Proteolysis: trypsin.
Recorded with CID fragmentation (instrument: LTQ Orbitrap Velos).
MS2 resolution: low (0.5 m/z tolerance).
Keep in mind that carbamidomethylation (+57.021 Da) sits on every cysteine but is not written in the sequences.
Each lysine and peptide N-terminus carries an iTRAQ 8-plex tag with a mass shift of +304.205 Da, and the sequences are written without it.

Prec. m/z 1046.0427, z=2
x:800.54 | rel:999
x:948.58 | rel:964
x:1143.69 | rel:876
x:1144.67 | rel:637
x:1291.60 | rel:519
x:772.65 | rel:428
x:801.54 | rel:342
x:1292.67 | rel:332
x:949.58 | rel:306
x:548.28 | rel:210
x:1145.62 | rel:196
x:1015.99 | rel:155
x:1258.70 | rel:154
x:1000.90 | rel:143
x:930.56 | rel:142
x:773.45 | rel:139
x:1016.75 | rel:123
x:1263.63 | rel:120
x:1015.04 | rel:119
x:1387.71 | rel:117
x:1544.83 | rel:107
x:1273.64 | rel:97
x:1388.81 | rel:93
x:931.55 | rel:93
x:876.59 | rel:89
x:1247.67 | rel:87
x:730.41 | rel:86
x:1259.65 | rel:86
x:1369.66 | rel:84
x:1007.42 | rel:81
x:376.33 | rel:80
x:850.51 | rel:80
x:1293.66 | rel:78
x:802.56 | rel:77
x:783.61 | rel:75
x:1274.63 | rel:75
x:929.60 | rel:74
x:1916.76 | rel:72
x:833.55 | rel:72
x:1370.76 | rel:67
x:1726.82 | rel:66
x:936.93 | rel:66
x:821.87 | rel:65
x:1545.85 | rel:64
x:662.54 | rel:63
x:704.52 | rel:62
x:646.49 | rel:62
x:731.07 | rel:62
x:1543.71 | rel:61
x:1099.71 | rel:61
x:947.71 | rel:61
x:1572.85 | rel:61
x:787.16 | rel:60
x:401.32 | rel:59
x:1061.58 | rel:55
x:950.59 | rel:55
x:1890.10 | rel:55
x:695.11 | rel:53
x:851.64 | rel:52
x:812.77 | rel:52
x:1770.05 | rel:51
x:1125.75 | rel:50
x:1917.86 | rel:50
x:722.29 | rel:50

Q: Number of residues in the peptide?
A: Its length is 16 residues.

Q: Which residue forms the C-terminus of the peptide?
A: R = arginine.

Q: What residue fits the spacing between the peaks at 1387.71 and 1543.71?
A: Gap: 156.00 | Match: arginine (R) | Residue mass: 156.10

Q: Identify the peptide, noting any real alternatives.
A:
  AGDREDITEPAICALR	0.99

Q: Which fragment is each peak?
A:
376.33,b1
548.28,b3
646.49,b9²⁺
704.52,b4
730.41,b11²⁺
772.65,y13²⁺
783.61,y7-NH3
787.16,b12²⁺
800.54,y7
801.54,y7 iso1
833.55,b5
929.60,y8
930.56,b6-H2O
948.58,b6
949.58,b6 iso1
1061.58,b7
1125.75,y10-H2O
1143.69,y10
1144.67,y10 iso1
1258.70,y11
1259.65,y11 iso1
1263.63,a9
1273.64,b9-H2O
1291.60,b9
1292.67,b9 iso1
1369.66,y12-H2O
1387.71,y12
1543.71,y13
1544.83,a12
1572.85,b12

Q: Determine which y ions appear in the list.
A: y7, y8, y10, y11, y12 and y13.

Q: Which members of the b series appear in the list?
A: b1, b3, b4, b5, b6, b7, b9, b11 and b12.